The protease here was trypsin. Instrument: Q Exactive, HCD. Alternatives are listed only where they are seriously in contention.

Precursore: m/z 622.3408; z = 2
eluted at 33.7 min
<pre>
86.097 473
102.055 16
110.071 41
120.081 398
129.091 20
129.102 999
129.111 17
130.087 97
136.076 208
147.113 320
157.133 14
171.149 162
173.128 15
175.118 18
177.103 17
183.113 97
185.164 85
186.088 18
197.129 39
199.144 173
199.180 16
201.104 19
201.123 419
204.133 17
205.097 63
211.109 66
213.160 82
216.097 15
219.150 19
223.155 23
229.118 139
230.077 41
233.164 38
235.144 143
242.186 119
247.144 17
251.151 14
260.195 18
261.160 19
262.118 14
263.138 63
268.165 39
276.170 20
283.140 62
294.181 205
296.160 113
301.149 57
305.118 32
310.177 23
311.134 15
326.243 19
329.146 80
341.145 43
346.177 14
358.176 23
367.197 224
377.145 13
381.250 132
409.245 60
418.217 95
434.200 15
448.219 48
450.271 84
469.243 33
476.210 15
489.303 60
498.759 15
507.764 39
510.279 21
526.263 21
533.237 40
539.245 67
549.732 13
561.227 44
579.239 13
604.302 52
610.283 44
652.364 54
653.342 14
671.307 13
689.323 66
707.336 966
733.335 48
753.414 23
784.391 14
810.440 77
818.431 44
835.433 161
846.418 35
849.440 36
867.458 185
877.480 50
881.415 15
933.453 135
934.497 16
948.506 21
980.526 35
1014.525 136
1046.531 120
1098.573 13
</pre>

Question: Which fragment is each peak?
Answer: y1 +K 147.113, y2 +Y 310.177, y3 +G 367.197, y5 +GD 539.245, y6 +A 610.283, y7 +P 707.336, y8 +K 835.433, y8++ 418.217, y9 +L 948.506, y10++ +A 510.279, b3 +[Gln->pyro-Glu]-QLA 296.160, b4 +L 409.245, b9 877.480, b10 +G 934.497, y1-H2O 129.102, y1-NH3 130.087, y7-H2O 689.323, a2 197.129, a3 268.165, a4 381.250, internal GDG 230.077, internal PAGD 341.145, internal PAGDGY 561.227, imm L/I 86.097, imm Y 136.076

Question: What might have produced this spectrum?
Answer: [Gln->pyro-Glu]-QLALKPAGDGYK
How sure: 0.99

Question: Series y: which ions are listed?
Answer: y1, y2, y3, y5, y6, y7, y8, y9 and y10.

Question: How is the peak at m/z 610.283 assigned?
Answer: m/z 610.283 is y6: the last 6 residues (AGDGYK), charge 1+.

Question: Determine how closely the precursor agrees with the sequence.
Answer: Since the calculated m/z is 622.3377, the error works out to +5.0 ppm.

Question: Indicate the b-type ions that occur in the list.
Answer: b3, b4, b9 and b10.